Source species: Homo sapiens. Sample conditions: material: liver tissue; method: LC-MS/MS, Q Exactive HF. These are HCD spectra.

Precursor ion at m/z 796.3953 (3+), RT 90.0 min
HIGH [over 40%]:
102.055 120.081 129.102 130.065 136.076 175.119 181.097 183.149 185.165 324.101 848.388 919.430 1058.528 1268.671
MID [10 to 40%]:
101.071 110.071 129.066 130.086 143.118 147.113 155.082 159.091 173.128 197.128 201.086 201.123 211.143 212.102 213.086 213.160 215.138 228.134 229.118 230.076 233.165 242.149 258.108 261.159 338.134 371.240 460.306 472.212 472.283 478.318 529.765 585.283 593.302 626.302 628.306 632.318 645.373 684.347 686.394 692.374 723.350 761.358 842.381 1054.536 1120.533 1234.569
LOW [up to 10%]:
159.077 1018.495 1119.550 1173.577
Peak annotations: 101.071 is imm(Q); 102.055 is imm(E); 175.119 is y1; 185.165 is a2; 213.160 is b2; 228.134 is y4-17^2+; 472.283 is y4; 585.283 is b6; 632.318 is y5; 684.347 is b7; 761.358 is y6; 848.388 is y7; 919.430 is y8; 1018.495 is y9; 1054.536 is b10; 1119.550 is y10; 1234.569 is y11
Leading candidate: IVAGDEVIQEVDTVASEC[+57.0215]PSLR
Reliability: 99%
Chemical formula: C100H167N27O38S
Monoisotopic mass: 2386.1686 Da
Precursor error: -1.9 ppm
Matched intensity: 29%
Backbone bonds with an ion: 13 of 21
Measured neutral mass: 2386.164 Da
Stretches of unproven order: I1-V2, A3-E6, I8-E10, P19-L21